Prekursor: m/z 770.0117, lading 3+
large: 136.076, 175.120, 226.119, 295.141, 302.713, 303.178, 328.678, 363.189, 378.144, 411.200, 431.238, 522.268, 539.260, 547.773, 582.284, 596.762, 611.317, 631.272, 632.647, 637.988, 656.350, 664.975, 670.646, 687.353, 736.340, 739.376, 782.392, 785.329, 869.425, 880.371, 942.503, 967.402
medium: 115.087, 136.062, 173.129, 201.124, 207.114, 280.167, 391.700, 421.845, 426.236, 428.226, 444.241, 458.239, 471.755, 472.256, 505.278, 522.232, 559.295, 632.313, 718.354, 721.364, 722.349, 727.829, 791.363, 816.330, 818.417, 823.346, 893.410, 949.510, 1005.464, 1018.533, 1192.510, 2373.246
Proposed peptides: {"LSPQGQQPLS(ph)PQSGS(ph)PQQQR": "99%"}
Modified residues: phosphorylation on S10 and phosphorylation on S15 | Elemental formula: C89H148N30O38P2 | Share of listed intensity explained: 64% | Backbone bonds with an ion: 14 of 19 | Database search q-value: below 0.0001 | Protein match: Synapsin-3 (SYN3, O14994) | Position in protein: 461-480 | Protein's organism: Homo sapiens | Neutral mass: 2307.013 Da | Residues the ladder does not order: L1-S2, P3-Q4, G5-Q6, P8-L9, P11-Q12
Assignments: y1+ at 175.120, y2+ at 303.178, y3+ at 431.238, y4+ at 559.295, y5+ at 656.350, y5++ at 328.678, y6+ at 823.346, y7+ at 880.371, y8+ at 967.402, y10+ at 1192.510, y10++ at 596.762, y13++ at 785.329, b2+ at 201.124, b4+ at 426.236, b6+ at 611.317, b7+ at 739.376, b9+ at 949.510, y6-H3PO4++ at 363.189, y7-H3PO4+ at 782.392, y7-H3PO4++ at 391.700, y8-H3PO4+ at 869.425, y10-H3PO4++ at 547.773, y11-H3PO4++ at 631.272, y13-H3PO4++ at 736.340, y18-H3PO4++ at 1005.464, b3-H2O+ at 280.167, b7-H2O+ at 721.364, b7-NH3+ at 722.349, b8-H2O+ at 818.417, b10-H3PO4+ at 1018.533, a2+ at 173.129, int. PQ at 226.119, int. PLS(ph) at 378.144, int. PQGQ at 411.200, int. PQGQQ at 539.260

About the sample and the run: Source species: Homo sapiens. Experimental condition: material: brain tissue, perirhinal cortex; clinical group: Alzheimer's disease (Braak stage III-IV); extract: Fe(III)-IMAC phosphopeptide enrichment. Proteins were subjected to digestion with trypsin. The measurements used Q Exactive HF as the mass spectrometer and HCD for fragmentation.